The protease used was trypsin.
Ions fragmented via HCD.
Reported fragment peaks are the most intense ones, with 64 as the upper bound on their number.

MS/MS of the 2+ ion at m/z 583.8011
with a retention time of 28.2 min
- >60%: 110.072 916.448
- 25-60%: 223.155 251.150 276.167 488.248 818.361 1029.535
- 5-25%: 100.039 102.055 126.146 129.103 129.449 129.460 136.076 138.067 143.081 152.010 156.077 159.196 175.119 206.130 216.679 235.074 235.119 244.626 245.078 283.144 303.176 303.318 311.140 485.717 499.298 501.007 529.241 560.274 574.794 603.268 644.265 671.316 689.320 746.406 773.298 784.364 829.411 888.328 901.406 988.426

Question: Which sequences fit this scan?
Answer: HLSSNEPQVR
How sure: very strong, 99%

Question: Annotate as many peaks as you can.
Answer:
| m/z | ion |
|---|---|
| 102.055 | Imm-E |
| 110.072 | Imm-H |
| 175.119 | y1 |
| 223.155 | a2 |
| 251.150 | b2 |
| 499.298 | y4 |
| 574.794 | prec-H2O^2+ |
| 829.411 | y7 |
| 916.448 | y8 |
| 1029.535 | y9 |

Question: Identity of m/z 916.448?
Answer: The ion observed at m/z 916.448 is y8. It represents the last 8 residues (SSNEPQVR), charge 1+.

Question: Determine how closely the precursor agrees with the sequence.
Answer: Computed m/z 583.7993, giving +3.1 ppm error.

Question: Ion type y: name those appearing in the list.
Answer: y1, y4, y7, y8 and y9.

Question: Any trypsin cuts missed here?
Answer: No.